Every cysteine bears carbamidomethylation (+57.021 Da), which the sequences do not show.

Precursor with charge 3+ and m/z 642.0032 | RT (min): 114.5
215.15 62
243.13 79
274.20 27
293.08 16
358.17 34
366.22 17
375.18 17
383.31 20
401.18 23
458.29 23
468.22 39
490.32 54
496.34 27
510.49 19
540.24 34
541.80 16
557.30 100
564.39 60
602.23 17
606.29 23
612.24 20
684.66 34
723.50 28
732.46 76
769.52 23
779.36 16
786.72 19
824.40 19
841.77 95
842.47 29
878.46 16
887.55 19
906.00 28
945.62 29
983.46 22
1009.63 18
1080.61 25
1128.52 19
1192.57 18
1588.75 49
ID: LEDQAPSTHNVE(me)VPFVK (confidence 85%)
Mods: methylation on E12
Chemical formula: C86H134N22O28
Error: +7.3 ppm
Share of listed intensity explained: 60%
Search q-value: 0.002
From protein: Eukaryotic translation initiation factor 5A (A4GVE9)
Precursor neutral mass: 1922.988 Da
Stretches of unproven order: Q4-A5, P6-T8, N10-V11, E12-V13, P14-K17
What each peak is: 215.15: a2 | 243.13: b2 | 358.17: b3 | 375.18: y3-18 | 458.29: a4 | 468.22: b4-18 | 490.32: y4 | 540.24: b5-17 | 541.80: y9(2+) | 557.30: b5 | 684.66: y12(2+) | 732.46: y6 | 824.40: b8-18 | 841.77: y15(2+) | 842.47: b8 | 906.00: y16(2+) | 945.62: y8 | 1192.57: b11

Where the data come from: Organism of origin: Leishmania donovani. Experimental condition: strain: HU3; material: promastigote cells; time: mid-logarithmic growth phase; medium: RPMI with 10% fetal bovine serum and hemin. Protein digestion was performed with trypsin. Instrument of acquisition: LTQ Orbitrap Velos. The fragment scans are low resolution (about ±0.5 m/z).